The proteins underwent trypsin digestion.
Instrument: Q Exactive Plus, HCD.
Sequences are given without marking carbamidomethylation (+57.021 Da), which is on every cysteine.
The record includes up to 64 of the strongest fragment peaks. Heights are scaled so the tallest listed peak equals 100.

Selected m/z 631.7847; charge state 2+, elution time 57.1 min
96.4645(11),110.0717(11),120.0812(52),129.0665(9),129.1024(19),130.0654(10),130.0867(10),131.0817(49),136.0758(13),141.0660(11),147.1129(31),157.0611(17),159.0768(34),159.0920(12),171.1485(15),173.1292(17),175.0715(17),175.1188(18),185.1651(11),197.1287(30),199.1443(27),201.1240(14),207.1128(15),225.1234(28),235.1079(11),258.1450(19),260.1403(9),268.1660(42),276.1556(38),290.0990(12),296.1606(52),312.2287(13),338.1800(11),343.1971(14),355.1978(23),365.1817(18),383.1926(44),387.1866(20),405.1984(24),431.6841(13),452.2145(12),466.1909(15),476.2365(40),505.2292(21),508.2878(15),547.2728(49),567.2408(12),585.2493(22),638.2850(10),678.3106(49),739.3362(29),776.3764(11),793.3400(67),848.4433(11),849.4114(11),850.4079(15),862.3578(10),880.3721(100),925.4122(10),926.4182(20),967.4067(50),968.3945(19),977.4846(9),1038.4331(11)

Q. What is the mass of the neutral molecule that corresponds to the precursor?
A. Subtract 1.00728 from the m/z and multiply the result by 2: 1261.555 Da.

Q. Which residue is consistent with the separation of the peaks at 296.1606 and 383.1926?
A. They sit 87.0320 apart, and that matches serine (S) (residue mass 87.0320).

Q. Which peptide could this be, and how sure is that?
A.
1. [Gln->pyro-Glu]-QLASSDMAAEEK, probability 0.99

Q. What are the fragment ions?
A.
| m/z | ion |
|---|---|
| 129.1024 | y1-H2O |
| 130.0867 | y1-NH3 |
| 131.0817 | internal-AS-CO |
| 141.0660 | internal-AS-H2O |
| 147.1129 | y1 |
| 157.0611 | internal-SS-H2O |
| 159.0768 | internal-AS |
| 175.0715 | internal-SS |
| 197.1287 | a2 |
| 207.1128 | b2-H2O |
| 225.1234 | b2 |
| 258.1450 | y2-H2O |
| 268.1660 | a3 |
| 276.1556 | y2 |
| 290.0990 | internal-SSD |
| 296.1606 | b3 |
| 355.1978 | a4 |
| 365.1817 | b4-H2O |
| 383.1926 | b4 |
| 387.1866 | y3-H2O |
| 405.1984 | y3 |
| 431.6841 | y8-H2O^2 |
| 452.2145 | b5-H2O |
| 476.2365 | y4 |
| 547.2728 | y5 |
| 567.2408 | b6-H2O |
| 585.2493 | b6 |
| 678.3106 | y6 |
| 793.3400 | y7 |
| 862.3578 | y8-H2O |
| 880.3721 | y8 |
| 967.4067 | y9 |
| 1038.4331 | y10 |